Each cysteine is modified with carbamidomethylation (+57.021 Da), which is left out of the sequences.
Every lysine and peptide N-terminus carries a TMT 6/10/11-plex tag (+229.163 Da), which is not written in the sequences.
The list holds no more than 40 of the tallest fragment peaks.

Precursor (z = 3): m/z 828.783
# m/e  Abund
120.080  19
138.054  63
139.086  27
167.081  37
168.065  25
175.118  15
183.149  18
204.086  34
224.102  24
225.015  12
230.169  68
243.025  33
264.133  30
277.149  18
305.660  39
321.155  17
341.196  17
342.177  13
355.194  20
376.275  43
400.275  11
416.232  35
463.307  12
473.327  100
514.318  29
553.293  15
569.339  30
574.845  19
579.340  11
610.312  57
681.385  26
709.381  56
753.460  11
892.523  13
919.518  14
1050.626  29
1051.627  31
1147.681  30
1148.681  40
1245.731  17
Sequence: ADHGVPLPGS[+79.9663]PPPTVALPLPSR
Confidence in the match: good
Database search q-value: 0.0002
Protein: Ubiquitin carboxyl-terminal hydrolase 21 (USP21, Q9UK80)
Organism: Homo sapiens
Neutral mass: 2483.327 Da
Stretches of unproven order: A1-D2, P6-L7, P8-P11, P13-V15, A16-L17, P18-S21
Assigned peaks:
175.12  y1
230.17  cleaved tag
277.15  b3^2
305.66  b4^2
341.20  y3-18
342.18  y3-17
355.19  b5^2
416.23  b2
553.29  b3
569.34  y5
610.31  b4
681.39  a5
709.38  b5
753.46  y7
919.52  b7
1050.63  y10
1051.63  y10+i
1147.68  y11
1148.68  y11+i

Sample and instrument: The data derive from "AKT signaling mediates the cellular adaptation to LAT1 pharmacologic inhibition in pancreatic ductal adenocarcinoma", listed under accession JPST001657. Biological source: Homo sapiens. Protein digestion was performed with trypsin. The instrument used was Q Exactive.